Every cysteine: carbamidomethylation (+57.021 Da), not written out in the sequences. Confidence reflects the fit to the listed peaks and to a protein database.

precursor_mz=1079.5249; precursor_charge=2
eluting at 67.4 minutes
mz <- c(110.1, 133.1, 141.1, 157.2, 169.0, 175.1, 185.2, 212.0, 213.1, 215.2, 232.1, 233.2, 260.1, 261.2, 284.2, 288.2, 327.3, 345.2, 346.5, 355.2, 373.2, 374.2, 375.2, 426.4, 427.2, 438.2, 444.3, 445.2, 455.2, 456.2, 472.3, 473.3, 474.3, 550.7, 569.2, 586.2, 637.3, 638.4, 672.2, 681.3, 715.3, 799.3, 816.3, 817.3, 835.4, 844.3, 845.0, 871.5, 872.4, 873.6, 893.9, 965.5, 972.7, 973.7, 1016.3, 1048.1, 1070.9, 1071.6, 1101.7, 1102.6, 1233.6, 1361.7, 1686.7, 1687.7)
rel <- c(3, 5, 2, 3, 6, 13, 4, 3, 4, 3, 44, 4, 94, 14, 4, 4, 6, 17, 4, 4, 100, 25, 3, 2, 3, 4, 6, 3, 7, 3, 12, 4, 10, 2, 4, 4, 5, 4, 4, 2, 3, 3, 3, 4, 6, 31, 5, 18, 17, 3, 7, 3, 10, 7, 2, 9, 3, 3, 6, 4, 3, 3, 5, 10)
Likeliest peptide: CVIVPNDQMETPHYSVLR
Confidence: 99%
Elemental formula: C93H148N26O29S2; Backbone bonds with an ion: 11 of 17; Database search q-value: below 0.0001; Precursor neutral mass: 2157.035 Da; Residues whose order the peaks leave open: C1-V2, N6-M9, P12-H13, S15-V16
Labelled peaks:
110.1	imm H
133.1	a1
157.2	y1-18
175.1	y1
232.1	a2
260.1	b2
288.2	y2
345.2	a3
355.2	b3-18
373.2	b3
374.2	b3+i
444.3	a4
472.3	b4
473.3	b4+i
474.3	y4
569.2	b5
637.3	y5
844.3	y14^2
871.5	y7
972.7	y8
973.7	y8+i
1101.7	y9
1102.6	y9+i
1686.7	y14

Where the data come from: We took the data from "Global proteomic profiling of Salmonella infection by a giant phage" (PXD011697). The biological material was derived from Salmonella phage SPN3US. Recorded for this sample: material: cells; medium: M9CA medium with glucose. For digestion, trypsin was used. These spectra were measured on Orbitrap Fusion Lumos. Low-resolution MS/MS; allow 0.5 m/z on fragment masses.